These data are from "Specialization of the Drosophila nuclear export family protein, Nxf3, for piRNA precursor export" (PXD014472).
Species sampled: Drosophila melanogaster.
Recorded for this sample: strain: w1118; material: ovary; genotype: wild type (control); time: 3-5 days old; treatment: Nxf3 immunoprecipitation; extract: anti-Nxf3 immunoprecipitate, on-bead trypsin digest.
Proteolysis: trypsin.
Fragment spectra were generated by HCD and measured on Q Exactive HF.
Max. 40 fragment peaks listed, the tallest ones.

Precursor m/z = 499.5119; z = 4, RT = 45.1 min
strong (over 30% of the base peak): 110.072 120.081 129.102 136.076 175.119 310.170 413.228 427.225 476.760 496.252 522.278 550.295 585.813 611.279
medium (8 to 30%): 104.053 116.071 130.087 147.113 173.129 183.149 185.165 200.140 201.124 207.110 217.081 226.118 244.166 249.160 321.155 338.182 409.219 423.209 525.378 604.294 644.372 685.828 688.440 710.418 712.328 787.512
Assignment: RHEVPPHVFAITDSAYR - 0.99
Modified residues: none
Monoisotopic mass: 1994.0122 Da
Precursor neutral mass: 1994.018 Da
Marked peaks: 175.119 = y1, 338.182 = y2, 409.219 = y3, 496.252 = y4, 611.279 = y5, 712.328 = y6, 423.209 = b3, 522.278 = b4, 310.170 = b5++, 427.225 = b7++, 476.760 = b8++, 550.295 = b9++, 585.813 = b10++, 321.155 = y2-NH3, 217.081 = internal TD, 110.072 = H immonium, 120.081 = F immonium, 136.076 = Y immonium
Apparently also in the isolation window: KAVIIYVPIPQQK, 3+, precursor 499.65. Ions: 147.113 = y1, 200.140 = b2, 525.378 = b5, 688.440 = b6, 710.418 = y6, 787.512 = b7